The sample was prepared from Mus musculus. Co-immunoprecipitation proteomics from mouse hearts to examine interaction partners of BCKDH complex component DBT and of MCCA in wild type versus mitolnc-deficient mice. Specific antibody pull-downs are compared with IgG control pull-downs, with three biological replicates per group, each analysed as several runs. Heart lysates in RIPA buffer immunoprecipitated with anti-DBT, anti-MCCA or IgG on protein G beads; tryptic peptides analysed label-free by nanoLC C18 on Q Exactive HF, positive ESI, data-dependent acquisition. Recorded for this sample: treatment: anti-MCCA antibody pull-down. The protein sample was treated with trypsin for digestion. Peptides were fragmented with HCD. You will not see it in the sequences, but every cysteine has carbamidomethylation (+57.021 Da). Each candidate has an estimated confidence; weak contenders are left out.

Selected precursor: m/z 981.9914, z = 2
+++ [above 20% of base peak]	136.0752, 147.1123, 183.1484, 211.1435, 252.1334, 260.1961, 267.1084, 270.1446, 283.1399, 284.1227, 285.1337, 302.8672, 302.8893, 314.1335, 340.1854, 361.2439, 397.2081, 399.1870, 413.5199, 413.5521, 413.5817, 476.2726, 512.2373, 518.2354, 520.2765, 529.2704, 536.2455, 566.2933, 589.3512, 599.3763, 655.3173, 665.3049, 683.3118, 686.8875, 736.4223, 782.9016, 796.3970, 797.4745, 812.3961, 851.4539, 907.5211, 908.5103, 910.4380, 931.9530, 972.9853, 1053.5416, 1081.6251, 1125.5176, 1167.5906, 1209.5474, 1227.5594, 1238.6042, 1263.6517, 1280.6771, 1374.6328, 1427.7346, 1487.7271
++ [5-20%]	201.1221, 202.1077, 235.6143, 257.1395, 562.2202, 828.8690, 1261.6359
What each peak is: {"y1 +K": 147.1123, "y2 +I": 260.1961, "y3 +T": 361.2439, "y4 +D": 476.2726, "y5 +L": 589.3512, "y6 +F": 736.4223, "y7 +D": 851.4539, "y9 +TT": 1053.5416, "y10 +N": 1167.5906, "y11 +L": 1280.6771, "y12 +F": 1427.7346, "y13^2+ +H": 782.9016, "b2 +(+42.01)-LN": 270.1446, "b3 +E": 399.1870, "b4 +H": 536.2455, "b5 +F": 683.3118, "b6 +L": 796.3970, "b7 +N": 910.4380, "b10 +TTD": 1227.5594, "b11 +F": 1374.6328, "b12 +L": 1487.7271, "y11-NH3": 1263.6517, "b2-H2O": 252.1334, "b4-H2O": 518.2354, "b5-H2O": 665.3049, "b10-H2O": 1209.5474, "a5": 655.3173, "parent-H2O^2+": 972.9853, "int. HF-CO": 257.1395, "int. EH": 267.1084, "int. HF": 285.1337}
Hits:
- (+42.01)-LNEHFLNTTDFLDTIK - 85%
Modified residues: acetylation on the N-terminus; Calculated mass: 1961.9735 Da; Error: -2.7 ppm; Intensity explained: 53%; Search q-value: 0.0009; Source protein: Isocitrate dehydrogenase [NADP], mitochondrial (Idh2, P54071); Location: 427-442; Protein's organism: Mus musculus; Precursor neutral mass: 1961.968 Da; Residues whose order the peaks leave open: L1-N2